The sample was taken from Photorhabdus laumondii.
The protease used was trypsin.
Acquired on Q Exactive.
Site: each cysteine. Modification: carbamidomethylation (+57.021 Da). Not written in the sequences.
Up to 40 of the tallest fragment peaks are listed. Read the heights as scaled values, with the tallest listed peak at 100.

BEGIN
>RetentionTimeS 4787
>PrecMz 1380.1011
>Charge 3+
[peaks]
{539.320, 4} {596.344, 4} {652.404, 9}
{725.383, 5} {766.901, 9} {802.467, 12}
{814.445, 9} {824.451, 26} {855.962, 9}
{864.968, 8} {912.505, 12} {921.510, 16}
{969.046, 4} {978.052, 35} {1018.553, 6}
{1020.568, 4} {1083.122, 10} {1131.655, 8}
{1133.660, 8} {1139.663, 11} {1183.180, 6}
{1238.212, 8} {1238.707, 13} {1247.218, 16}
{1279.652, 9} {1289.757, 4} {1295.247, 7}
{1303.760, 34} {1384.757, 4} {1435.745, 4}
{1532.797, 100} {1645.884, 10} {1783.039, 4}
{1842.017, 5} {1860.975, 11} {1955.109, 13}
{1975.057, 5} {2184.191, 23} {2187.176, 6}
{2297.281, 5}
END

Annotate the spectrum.
internal-PLLSQ 539.320, b5 596.344, internal-PLLSQI 652.404, b6 725.383, y15 2+ 766.901, y8 802.467, b16 2+ 814.445, b7 824.451, b17-H2O 2+ 855.962, b17 2+ 864.968, b18-H2O 2+ 912.505, b8 921.510, b19-H2O 2+ 969.046, b19 2+ 978.052, y10 1018.553, b9 1020.568, b21 2+ 1083.122, b10 1133.660, b22 2+ 1139.663, b23 2+ 1183.180, b24-H2O 2+ 1238.212, b24-NH3 2+ 1238.707, b24 2+ 1247.218, y12 1279.652, b25-NH3 2+ 1295.247, b25 2+ 1303.760, b13 1384.757, y14 1435.745, y15 1532.797, y16 1645.884, b18 1842.017, y18 1860.975, b19 1955.109, y21 2184.191, y22 2297.281

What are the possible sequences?
KPQEIEVPVIGGHSGVTILPLLSQIPGVNFTDGELAALTK
Match confidence: 0.99